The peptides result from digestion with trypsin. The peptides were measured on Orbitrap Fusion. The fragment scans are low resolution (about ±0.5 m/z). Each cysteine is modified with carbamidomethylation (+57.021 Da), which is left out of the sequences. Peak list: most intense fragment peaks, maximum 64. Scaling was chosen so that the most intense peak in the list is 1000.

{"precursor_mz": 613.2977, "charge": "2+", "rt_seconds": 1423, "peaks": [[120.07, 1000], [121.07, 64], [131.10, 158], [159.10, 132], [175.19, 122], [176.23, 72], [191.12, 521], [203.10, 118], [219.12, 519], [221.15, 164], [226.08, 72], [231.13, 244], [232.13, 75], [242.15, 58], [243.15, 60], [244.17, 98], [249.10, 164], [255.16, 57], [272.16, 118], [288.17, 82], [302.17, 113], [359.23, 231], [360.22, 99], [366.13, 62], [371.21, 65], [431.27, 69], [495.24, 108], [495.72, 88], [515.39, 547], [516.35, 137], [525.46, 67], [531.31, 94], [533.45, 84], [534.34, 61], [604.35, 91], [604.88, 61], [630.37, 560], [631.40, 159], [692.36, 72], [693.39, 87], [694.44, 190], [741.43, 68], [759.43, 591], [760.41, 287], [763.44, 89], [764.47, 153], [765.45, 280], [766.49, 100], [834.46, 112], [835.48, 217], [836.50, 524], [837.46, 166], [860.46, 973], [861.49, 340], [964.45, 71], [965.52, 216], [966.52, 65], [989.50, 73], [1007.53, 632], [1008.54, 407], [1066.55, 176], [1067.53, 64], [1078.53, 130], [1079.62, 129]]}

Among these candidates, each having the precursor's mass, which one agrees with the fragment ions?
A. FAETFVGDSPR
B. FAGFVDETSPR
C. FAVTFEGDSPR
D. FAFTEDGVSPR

Option D.

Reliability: almost certain
Annotated peaks: 175.19 = y1, 191.12 = a2, 219.12 = b2, 255.16 = y2-NH3, 272.16 = y2, 359.23 = y3, 366.13 = b3, 371.21 = y7-H2O(2+), 515.39 = y5, 516.35 = y5+i, 604.35 = parent-H2O(2+), 630.37 = y6, 631.40 = y6+i, 693.39 = b6-H2O, 741.43 = y7-H2O, 759.43 = y7, 760.41 = y7+i, 860.46 = y8, 861.49 = y8+i, 989.50 = y9-H2O, 1007.53 = y9, 1008.54 = y9+i, 1078.53 = y10